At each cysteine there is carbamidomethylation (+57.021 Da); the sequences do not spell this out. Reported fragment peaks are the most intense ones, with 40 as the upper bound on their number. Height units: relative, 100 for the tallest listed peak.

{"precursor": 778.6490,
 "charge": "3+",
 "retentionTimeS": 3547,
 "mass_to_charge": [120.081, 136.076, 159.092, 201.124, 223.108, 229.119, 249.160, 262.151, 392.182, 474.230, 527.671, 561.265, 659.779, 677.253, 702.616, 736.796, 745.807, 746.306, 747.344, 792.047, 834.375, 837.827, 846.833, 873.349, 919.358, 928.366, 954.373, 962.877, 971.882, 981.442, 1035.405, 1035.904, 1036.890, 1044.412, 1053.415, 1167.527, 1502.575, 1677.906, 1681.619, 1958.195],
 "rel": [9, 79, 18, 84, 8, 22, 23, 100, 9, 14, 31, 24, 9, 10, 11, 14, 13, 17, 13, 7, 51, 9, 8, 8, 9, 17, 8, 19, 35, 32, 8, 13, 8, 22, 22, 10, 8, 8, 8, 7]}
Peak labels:
| m/z | ion |
|---|---|
| 262.151 | y2 |
| 201.124 | a2 |
| 136.076 | Imm-Y |
| 834.375 | y7 |
| 971.882 | y16(2+) |
| 981.442 | y8 |
| 561.265 | y5 |
| 229.119 | b2 |
| 1053.415 | y17(2+) |
| 1044.412 | y17-H2O(2+) |
| 962.877 | y16-H2O(2+) |
| 159.092 | Imm-W |
| 746.306 | y12(2+) isotope |
| 928.366 | y15(2+) |
| 736.796 | y12-H2O(2+) |
| 474.230 | y4 |
| 747.344 | y6 |
| 745.807 | y12(2+) |
| 702.616 | y17(3+) |
| 1167.527 | y9 |
| 120.081 | Imm-F |
| 837.827 | y14-H2O(2+) |
| 919.358 | y15-H2O(2+) |
| 392.182 | b3 |
| 846.833 | y14(2+) |
Ranking:
- DLYSYSDGDIWFSWSPDSR + a calcium ion in place of two protons (+37.947 Da) (site open) (very likely)
Measured neutral mass: 2332.925 Da

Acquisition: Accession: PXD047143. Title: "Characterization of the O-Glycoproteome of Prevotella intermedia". The sample derives from Prevotella intermedia ATCC 25611 = DSM 20706. The sample: strain: ATCC 25611. Proteolytic enzyme: trypsin. Instrument for these spectra: Orbitrap Fusion Lumos.